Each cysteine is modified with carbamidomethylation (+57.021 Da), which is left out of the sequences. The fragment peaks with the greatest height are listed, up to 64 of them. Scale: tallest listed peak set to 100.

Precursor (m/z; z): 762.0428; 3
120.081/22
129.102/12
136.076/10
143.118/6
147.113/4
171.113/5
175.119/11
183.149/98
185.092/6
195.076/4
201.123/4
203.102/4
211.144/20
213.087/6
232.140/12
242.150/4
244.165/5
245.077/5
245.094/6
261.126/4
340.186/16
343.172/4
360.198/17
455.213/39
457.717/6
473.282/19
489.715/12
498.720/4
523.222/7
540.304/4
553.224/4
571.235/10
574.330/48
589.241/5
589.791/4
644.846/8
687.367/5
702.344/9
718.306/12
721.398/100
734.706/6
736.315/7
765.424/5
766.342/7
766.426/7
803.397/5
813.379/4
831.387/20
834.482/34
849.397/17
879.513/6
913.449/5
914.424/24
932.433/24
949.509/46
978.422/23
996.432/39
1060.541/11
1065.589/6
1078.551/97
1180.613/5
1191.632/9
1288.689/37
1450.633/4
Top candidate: ETDKDFLM[+15.9949]PIEDIFTIQGR
ID confidence: 0.99
Precursor error: -1.2 ppm
Explained intensity: 84%
Bonds covered: 14 of 18
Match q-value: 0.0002
Marked peaks:
120.081/22 Imm-F
129.102/12 unassigned
136.076/10 unassigned
143.118/6 unassigned
147.113/4 unassigned
171.113/5 unassigned
175.119/11 y1
183.149/98 internal-PI-CO
185.092/6 unassigned
195.076/4 unassigned
201.123/4 unassigned
203.102/4 a2
211.144/20 internal-PI
213.087/6 b2-H2O
232.140/12 y2
242.150/4 internal-IQ
244.165/5 unassigned
245.077/5 internal-ED
245.094/6 internal-M[+15.9949]P
261.126/4 internal-LM[+15.9949]
340.186/16 internal-PIE
343.172/4 y3-NH3
360.198/17 y3
455.213/39 internal-PIED
457.717/6 unassigned
473.282/19 y4
489.715/12 b8-H2O 2+
498.720/4 b8 2+
523.222/7 internal-DFLM[+15.9949]
540.304/4 unassigned
553.224/4 unassigned
571.235/10 b5-H2O
574.330/48 y5
589.241/5 b5
589.791/4 unassigned
644.846/8 y11 2+
687.367/5 unassigned
702.344/9 unassigned
718.306/12 b6-H2O
721.398/100 y6
734.706/6 unassigned
736.315/7 b6
765.424/5 unassigned
766.342/7 unassigned
766.426/7 unassigned
803.397/5 unassigned
813.379/4 unassigned
831.387/20 b7-H2O
834.482/34 y7
849.397/17 b7
879.513/6 unassigned
913.449/5 unassigned
914.424/24 unassigned
932.433/24 b8-CH4SO
949.509/46 y8
978.422/23 b8-H2O
996.432/39 b8
1060.541/11 y9-H2O
1065.589/6 unassigned
1078.551/97 y9
1180.613/5 unassigned
1191.632/9 y10
1288.689/37 y11
1450.633/4 b12

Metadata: Conditions of this sample: organism: microbial mat metagenome (Epsilon- and Gammaproteobacteria); material: filamentous microbial biofilm; setting: shallow-water marine gas vent, about 3 m depth; extract: total protein, Laemmli buffer and urea, in-gel trypsin digest; method: label-free nanoLC-MS/MS, C18, Q Exactive HF, data-dependent acquisition. The protease here was trypsin.